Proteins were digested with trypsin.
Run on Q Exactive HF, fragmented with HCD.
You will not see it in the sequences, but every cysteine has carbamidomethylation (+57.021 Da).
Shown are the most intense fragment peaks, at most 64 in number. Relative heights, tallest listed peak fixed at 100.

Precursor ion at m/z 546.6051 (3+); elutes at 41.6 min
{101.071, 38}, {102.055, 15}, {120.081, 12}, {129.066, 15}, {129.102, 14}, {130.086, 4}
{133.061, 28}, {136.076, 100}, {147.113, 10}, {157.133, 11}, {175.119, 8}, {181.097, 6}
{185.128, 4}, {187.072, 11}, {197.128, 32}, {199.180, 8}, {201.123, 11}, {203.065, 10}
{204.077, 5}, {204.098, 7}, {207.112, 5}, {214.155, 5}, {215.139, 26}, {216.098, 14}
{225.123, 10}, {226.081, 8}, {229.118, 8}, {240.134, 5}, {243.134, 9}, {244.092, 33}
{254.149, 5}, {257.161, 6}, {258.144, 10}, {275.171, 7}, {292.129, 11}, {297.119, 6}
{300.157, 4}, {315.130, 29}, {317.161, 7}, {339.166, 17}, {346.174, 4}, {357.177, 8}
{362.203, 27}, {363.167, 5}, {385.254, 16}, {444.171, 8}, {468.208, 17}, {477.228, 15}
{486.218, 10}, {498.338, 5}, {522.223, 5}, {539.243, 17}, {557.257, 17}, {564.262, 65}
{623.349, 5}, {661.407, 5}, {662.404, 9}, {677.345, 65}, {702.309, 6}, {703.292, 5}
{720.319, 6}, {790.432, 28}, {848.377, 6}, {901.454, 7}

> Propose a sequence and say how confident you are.
EINEAYQILSDSQK
Match confidence: 0.99

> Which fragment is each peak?
y_1 (147.113), y_2 (275.171), y_3 (362.203), y_4 (477.228), y_5 (564.262), y_6 (677.345), y_7 (790.432), b_2 (243.134), b_3 (357.177), b_4 (486.218), b_5 (557.257), b_6 (720.319), b_7 (848.377), y_1-H2O (129.102), y_1-NH3 (130.086), y_2-H2O (257.161), y_2-NH3 (258.144), y_8-NH3 (901.454), b_2-H2O (225.123), b_3-H2O (339.166), b_4-H2O (468.208), b_5-H2O (539.243), b_6-H2O (702.309), b_6-NH3 (703.292), a_1 (102.055), a_2 (215.139), int LS (201.123), int SD (203.065), int SQ (216.098), int NE-H2O (226.081), int NE (244.092), int YQ (292.129), int NEA-H2O (297.119), int NEA (315.130), int AYQ (363.167), imm. Q (101.071), imm. Y (136.076)